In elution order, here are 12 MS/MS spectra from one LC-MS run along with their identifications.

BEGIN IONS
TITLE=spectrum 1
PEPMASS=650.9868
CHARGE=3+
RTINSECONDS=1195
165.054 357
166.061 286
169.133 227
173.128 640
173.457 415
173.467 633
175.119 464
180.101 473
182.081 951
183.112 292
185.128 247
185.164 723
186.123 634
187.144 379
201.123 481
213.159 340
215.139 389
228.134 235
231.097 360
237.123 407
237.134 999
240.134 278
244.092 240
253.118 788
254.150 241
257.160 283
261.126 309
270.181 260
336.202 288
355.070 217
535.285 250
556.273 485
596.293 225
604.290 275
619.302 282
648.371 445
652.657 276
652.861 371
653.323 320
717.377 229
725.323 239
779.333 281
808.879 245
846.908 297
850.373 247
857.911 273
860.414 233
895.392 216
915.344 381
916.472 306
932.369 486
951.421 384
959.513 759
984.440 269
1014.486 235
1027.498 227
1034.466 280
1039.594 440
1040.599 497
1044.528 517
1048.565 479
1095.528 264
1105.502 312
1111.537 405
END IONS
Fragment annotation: 1014.49 [y9]; 1111.54 [y10 +P]; 556.27 [y10(2+)]; 857.91 [y15(2+)]; 237.13 [b2 +VH]; 336.20 [b3 +V]; 257.16 [y2-H2O]
Interpretation: VHVHTEHPGDVFTYGQK (probable)

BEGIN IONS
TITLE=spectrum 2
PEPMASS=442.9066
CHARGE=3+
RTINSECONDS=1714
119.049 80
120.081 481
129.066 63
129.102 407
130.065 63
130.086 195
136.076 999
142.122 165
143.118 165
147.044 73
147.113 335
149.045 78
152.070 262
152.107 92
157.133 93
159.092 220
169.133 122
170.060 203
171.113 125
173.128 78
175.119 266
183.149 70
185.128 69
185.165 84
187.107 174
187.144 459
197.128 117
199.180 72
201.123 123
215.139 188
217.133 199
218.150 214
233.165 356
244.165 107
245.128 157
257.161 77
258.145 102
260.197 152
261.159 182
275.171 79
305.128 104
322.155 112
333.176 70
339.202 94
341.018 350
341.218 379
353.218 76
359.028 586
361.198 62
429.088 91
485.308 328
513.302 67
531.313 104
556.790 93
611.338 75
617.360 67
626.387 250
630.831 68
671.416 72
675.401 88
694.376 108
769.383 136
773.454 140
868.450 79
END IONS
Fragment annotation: 147.11 [y1 +K]; 260.20 [y2 +L]; 769.38 [y6]; 868.45 [y7 +V]; 556.79 [y9(2+) +PF]; 215.14 [b2 +LT]; 129.10 [y1-H2O]; 130.09 [y1-NH3]; 197.13 [b2-H2O]; 187.14 [a2]; 120.08 [Imm-F]
Interpretation: LTPFVHENELK (confident)

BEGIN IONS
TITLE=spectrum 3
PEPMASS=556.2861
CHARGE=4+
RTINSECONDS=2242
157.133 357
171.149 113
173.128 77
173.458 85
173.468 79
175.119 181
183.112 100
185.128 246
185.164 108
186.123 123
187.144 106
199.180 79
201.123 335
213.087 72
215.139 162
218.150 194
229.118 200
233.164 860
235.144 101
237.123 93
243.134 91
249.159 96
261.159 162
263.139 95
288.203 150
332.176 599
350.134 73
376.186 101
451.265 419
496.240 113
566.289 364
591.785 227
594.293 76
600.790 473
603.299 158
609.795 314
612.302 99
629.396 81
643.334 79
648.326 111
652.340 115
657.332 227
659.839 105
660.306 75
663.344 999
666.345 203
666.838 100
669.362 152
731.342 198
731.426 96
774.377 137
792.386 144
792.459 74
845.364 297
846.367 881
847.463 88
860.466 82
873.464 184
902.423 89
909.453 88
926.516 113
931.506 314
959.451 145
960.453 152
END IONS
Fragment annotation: 175.12 [y1 +R]; 288.20 [y2 +L]; 451.27 [y3 +Y]; 566.29 [y4 +D]; 663.34 [y5 +P]; 332.18 [y5(2+)]; 792.39 [y6 +E]; 229.12 [b2 +EV]; 609.80 [b12(2+)]; 774.38 [y6-H2O]; 600.79 [b12-H2O(2+)]; 657.33 [b13-H2O(2+)]; 959.45 [b18-NH3(2+)]; 201.12 [a2]
Interpretation: EVLGTHTHQAGSLVEPDYLR (probable)

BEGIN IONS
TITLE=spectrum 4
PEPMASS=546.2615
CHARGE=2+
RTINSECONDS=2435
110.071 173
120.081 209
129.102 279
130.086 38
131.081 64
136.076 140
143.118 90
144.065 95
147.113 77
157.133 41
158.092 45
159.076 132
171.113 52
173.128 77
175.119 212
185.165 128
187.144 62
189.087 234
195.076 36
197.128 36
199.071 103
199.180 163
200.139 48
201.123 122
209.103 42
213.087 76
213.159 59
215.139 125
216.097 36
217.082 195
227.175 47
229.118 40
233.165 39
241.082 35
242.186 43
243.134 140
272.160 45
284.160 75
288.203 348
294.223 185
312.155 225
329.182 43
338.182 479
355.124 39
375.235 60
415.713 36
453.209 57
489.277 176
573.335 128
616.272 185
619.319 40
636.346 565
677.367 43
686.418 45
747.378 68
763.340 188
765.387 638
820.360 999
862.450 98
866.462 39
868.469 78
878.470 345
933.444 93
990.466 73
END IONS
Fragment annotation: 175.12 [y1 +R]; 338.18 [y2 +Y]; 453.21 [y3 +D]; 616.27 [y4 +Y]; 763.34 [y5 +F]; 820.36 [y6 +G]; 933.44 [y7 +I]; 990.47 [y8 +G]; 159.08 [b2 +TG]; 272.16 [b3 +I]; 329.18 [b4 +G]; 158.09 [y1-NH3]; 131.08 [a2]; 120.08 [Imm-F]; 136.08 [Imm-Y]
Interpretation: TGIGFYDYR (confident)

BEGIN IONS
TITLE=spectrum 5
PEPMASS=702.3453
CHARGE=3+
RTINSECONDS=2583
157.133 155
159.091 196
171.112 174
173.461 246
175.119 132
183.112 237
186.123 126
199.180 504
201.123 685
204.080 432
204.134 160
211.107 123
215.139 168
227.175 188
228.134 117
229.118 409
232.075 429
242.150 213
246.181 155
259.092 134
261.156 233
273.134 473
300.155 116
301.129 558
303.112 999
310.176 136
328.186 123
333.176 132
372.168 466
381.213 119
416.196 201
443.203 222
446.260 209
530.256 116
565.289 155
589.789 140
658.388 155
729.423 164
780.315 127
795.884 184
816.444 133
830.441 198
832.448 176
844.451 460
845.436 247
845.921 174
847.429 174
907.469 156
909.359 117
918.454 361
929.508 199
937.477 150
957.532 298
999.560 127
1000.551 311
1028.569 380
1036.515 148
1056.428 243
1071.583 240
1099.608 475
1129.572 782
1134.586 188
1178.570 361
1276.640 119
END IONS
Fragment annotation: 446.26 [y4]; 832.45 [y7 +EKE]; 1129.57 [y10 +PEA]; 565.29 [y10(2+)]; 1276.64 [y11 +F]; 795.88 [y14(2+) +AEN]; 937.48 [y17(2+) +AIV]; 232.08 [b2 +C[Carbamidomethyl]A]; 303.11 [b3 +A]; 416.20 [b4 +I]; 204.08 [a2]; 300.16 [internal VAE]
Interpretation: C[Carbamidomethyl]AAIVAENFPEAEKEGLEK (probable)

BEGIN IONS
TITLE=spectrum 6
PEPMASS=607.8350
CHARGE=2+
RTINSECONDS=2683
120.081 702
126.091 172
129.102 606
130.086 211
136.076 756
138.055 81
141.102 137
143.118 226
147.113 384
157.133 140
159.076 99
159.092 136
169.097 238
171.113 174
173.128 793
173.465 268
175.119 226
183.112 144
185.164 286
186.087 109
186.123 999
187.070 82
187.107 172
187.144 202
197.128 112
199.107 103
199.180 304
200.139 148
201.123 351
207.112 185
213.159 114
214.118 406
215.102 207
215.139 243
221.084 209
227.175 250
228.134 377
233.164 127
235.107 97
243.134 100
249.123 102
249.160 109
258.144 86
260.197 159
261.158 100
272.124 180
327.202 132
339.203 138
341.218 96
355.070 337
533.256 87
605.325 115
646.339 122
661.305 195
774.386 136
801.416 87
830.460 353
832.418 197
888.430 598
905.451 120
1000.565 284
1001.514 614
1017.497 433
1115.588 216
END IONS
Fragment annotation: 147.11 [y1 +K]; 260.20 [y2 +L]; 830.46 [y7]; 1000.57 [y9 +GL]; 1115.59 [y10 +D]; 215.10 [b2 +VD]; 272.12 [b3 +G]; 129.10 [y1-H2O]; 130.09 [y1-NH3]; 187.11 [a2]
Interpretation: VDGLDENIVLK (probable)

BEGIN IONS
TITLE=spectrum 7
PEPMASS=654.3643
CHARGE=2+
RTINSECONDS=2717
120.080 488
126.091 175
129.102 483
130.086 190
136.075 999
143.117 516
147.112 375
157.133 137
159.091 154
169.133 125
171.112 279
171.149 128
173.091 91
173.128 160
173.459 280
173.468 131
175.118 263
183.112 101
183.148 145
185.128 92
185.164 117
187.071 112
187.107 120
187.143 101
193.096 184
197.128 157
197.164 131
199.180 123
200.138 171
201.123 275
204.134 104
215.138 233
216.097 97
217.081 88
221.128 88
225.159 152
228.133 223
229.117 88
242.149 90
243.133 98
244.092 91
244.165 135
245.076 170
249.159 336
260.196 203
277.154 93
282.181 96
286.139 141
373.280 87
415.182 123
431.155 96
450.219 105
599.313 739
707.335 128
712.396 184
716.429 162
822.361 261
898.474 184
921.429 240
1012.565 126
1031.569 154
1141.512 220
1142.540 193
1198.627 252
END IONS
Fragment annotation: 147.11 [y1 +K]; 204.13 [y2 +G]; 716.43 [y7]; 1031.57 [y10 +DTV]; 277.15 [b2 +LY]; 129.10 [y1-H2O]; 130.09 [y1-NH3]; 187.11 [y2-NH3]; 249.16 [a2]; 136.08 [Imm-Y]
Interpretation: LYDTVTGIQLGK (probable)

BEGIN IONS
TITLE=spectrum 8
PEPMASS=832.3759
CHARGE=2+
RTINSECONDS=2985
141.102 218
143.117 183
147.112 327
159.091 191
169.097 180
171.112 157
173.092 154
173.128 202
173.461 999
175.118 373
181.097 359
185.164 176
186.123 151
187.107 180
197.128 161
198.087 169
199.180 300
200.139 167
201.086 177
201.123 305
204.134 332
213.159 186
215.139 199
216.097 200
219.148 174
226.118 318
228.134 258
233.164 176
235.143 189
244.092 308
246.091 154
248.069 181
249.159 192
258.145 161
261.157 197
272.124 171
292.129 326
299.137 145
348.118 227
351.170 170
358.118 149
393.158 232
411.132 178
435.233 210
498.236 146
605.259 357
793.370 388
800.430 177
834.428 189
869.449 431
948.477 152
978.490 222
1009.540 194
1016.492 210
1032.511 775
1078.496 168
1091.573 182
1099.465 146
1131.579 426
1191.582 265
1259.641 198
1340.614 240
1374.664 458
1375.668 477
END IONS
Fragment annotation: 147.11 [y1 +K]; 204.13 [y2 +G]; 351.17 [y3 +M[Oxidation]]; 498.24 [y4 +F]; 216.10 [b3 +GAS]; 186.12 [y2-H2O]; 187.11 [y2-NH3]; 948.48 [y9-CH4SO]; 198.09 [b3-H2O]; 358.12 [b4-H2O]
Interpretation: GASC[Carbamidomethyl]YILNTDAFM[Oxidation]GK (probable)

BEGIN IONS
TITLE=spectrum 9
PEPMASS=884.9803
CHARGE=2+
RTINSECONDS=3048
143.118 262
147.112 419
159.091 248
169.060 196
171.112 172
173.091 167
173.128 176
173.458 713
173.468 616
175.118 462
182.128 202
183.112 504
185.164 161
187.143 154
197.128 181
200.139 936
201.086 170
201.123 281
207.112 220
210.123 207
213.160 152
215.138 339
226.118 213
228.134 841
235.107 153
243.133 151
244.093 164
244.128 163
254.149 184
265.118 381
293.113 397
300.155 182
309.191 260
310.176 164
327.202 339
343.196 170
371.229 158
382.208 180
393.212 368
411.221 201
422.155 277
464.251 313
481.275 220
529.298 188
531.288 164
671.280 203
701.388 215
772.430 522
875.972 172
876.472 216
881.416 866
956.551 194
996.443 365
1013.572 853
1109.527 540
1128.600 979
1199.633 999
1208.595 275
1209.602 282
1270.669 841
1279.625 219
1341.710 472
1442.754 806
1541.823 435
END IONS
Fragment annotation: 175.12 [y1 +R]; 531.29 [y4 +QVE]; 701.39 [y6 +AV]; 772.43 [y7 +A]; 956.55 [y9 +AI]; 1013.57 [y10 +G]; 1128.60 [y11 +D]; 1199.63 [y12 +A]; 1270.67 [y13 +A]; 1341.71 [y14 +A]; 1442.75 [y15 +T]; 1541.82 [y16 +V]; 228.13 [b2 +QV]; 327.20 [b3 +V]; 210.12 [b2-H2O]; 309.19 [b3-H2O]; 310.18 [b3-NH3]; 411.22 [b4-NH3]; 481.28 [b5-H2O]; 200.14 [a2]; 875.97 [parent-H2O(2+)]; 876.47 [parent-NH3(2+)]; 143.12 [internal AV-CO]; 171.11 [internal AV]; 173.09 [internal TA]; 173.13 [internal VT-CO]; 183.11 [internal VT-H2O]; 201.12 [internal VT]; 226.12 [internal TAA-H2O]; 244.09 [internal ADG]; 244.13 [internal TAA]; 343.20 [internal VTAA]; 371.23 [internal VVTA]
Interpretation: QVVTAAADGAIAAVQVER (confident)

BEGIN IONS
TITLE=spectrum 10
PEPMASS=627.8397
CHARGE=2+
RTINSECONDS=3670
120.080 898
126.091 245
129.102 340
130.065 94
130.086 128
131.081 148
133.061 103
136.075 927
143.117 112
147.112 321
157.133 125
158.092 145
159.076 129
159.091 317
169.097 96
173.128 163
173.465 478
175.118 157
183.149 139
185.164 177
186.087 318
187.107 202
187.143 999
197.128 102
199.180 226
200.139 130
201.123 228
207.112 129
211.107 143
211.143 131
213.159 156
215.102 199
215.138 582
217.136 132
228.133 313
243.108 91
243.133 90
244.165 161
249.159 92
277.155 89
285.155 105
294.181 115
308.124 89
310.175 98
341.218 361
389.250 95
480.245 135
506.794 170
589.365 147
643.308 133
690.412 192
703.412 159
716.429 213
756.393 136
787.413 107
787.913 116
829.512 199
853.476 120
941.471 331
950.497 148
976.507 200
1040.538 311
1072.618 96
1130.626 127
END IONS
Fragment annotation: 147.11 [y1 +K]; 294.18 [y2 +F]; 480.25 [y4 +GE]; 643.31 [y5 +Y]; 756.39 [y6 +L]; 941.47 [y8 +GQ]; 1040.54 [y9 +V]; 215.14 [b2 +TL]; 129.10 [y1-H2O]; 130.09 [y1-NH3]; 277.16 [y2-NH3]; 197.13 [b2-H2O]; 187.14 [a2]; 285.16 [internal VGQ]; 120.08 [Imm-F]; 136.08 [Imm-Y]
Interpretation: TLVGQLYGEFK (confident)
Probable second peptide in the scan: EHGLEFDQAYTSLLTR [z=3] - 175.12 [y1]; 389.25 [y3]; 589.37 [y5]; 690.41 [y6]; 853.48 [y7]

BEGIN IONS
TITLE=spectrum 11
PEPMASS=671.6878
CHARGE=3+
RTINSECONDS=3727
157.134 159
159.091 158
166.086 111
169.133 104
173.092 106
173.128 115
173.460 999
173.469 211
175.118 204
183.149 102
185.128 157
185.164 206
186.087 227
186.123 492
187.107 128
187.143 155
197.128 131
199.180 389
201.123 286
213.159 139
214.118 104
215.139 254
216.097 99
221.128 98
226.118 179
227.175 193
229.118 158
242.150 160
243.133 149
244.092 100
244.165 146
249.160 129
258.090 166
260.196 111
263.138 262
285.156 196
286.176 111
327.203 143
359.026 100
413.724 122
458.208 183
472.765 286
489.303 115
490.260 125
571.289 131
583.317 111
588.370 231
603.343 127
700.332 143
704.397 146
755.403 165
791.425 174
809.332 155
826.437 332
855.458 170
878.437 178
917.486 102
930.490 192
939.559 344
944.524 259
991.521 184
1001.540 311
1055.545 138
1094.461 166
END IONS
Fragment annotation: 260.20 [y2 +IK]; 489.30 [y4 +TQ]; 588.37 [y5 +V]; 944.52 [y8 +PC[Carbamidomethyl]V]; 472.77 [y8(2+)]; 1001.54 [y9 +G]; 214.12 [b2 +NV]; 286.18 [y5-NH3(2+)]; 186.12 [a2]
Interpretation: NVPC[Carbamidomethyl]TVIEVGPC[Carbamidomethyl]VVTQIK (probable)

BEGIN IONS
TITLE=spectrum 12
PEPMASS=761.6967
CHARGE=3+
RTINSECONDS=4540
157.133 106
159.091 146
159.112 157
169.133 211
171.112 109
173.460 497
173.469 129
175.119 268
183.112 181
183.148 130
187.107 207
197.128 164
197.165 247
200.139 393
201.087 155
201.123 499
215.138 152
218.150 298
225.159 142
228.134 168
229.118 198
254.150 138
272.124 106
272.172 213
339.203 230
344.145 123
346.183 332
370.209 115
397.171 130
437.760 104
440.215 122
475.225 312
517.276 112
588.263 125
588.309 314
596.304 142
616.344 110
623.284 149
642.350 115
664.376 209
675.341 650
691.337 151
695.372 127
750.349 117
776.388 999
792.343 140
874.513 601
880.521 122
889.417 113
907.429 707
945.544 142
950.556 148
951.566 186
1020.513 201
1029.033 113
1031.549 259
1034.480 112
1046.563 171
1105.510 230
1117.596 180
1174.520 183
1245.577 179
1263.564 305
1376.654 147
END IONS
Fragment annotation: 175.12 [y1 +R]; 346.18 [y3 +GN]; 475.23 [y4 +E]; 588.31 [y5 +I]; 675.34 [y6 +S]; 907.43 [y8 +MT]; 1020.51 [y9 +L]; 171.11 [b2 +LG]; 370.21 [b5 +AGA]; 517.28 [b6 +F]; 616.34 [b7 +V]; 1263.56 [b13]; 1376.65 [b14 +L]; 889.42 [y8-H2O]; 1174.52 [b12-H2O]
Interpretation: LGAGAFVC[Carbamidomethyl]GEETALMTSIEGNR (confident)

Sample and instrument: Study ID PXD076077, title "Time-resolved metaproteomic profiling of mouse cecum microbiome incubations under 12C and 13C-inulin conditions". Cleavage enzyme: trypsin. Mass spectrometer Orbitrap Fusion, fragmentation HCD.